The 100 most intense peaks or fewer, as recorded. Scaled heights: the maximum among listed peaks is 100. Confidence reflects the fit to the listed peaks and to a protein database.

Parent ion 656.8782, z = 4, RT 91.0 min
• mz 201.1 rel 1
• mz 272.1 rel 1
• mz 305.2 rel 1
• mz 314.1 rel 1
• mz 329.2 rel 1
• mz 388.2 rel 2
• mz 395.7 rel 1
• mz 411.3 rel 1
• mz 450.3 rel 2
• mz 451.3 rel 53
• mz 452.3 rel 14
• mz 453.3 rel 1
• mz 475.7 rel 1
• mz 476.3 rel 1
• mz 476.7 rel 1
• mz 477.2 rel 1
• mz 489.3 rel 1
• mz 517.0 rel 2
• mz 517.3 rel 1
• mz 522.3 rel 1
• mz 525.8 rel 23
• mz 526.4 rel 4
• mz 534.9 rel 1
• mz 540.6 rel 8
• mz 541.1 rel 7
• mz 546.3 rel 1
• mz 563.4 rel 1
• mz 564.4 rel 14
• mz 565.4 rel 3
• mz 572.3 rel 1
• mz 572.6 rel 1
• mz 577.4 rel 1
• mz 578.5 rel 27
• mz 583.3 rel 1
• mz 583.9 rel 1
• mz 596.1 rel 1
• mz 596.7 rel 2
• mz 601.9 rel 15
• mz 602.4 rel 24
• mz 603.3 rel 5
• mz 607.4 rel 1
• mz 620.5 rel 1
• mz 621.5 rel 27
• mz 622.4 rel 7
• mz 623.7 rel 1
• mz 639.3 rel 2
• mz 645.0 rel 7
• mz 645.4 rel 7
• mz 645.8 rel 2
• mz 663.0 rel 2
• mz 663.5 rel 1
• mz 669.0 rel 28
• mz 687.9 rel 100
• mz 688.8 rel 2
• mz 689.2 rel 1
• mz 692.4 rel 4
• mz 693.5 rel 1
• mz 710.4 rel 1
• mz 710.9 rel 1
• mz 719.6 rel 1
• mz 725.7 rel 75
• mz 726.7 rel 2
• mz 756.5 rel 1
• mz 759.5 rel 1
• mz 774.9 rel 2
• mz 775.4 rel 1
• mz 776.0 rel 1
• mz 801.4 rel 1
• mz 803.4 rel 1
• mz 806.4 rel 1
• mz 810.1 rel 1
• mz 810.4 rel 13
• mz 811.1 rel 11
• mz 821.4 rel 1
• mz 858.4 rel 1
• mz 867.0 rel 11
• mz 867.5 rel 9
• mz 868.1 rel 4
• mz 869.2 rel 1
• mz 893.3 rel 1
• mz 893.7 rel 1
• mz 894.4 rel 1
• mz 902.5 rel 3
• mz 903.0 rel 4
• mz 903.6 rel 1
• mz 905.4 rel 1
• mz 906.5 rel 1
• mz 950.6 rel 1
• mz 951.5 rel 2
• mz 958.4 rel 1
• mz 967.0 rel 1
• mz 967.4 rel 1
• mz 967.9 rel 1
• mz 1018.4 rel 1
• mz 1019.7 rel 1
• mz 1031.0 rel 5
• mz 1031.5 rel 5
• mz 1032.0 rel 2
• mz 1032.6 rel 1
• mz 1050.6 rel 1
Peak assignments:
* 451.3 = y1
* 621.5 = y3
* 564.4 = y2
* 452.3 = y1 M+1
* 810.4 = b12²⁺
* 867.0 = b13²⁺
* 622.4 = y3 M+1
* 1031.0 = b17²⁺
* 692.4 = y4
* 902.5 = b14²⁺
* 565.4 = y2 M+1
* 774.9 = b11²⁺
* 693.5 = y4 M+1
Peptide: (+304.21)-ARPLTTAQFEEALAEAGLK(+304.21)
Confidence: 0.99
Elemental formula: C105[13C]14H196N26[15N]4O35 | Monoisotopic mass: 2623.4830 Da | Precursor error: +0.2 ppm | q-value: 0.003 | Taxon: Streptomyces formicae | Neutral mass: 2623.484 Da | Residues the ladder does not order: A1-E11

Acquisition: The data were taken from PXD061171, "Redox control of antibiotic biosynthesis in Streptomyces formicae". Organism of origin: Streptomyces formicae. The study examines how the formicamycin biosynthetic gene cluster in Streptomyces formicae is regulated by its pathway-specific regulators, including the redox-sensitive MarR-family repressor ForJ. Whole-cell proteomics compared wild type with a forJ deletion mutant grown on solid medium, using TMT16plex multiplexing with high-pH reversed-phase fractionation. Sample conditions: material: whole-cell biomass; medium: SFM agar; time: 5 days growth. The digest was prepared with trypsin. Instrument = Orbitrap Eclipse; fragmentation = CID. Low-resolution MS/MS; allow 0.5 m/z on fragment masses.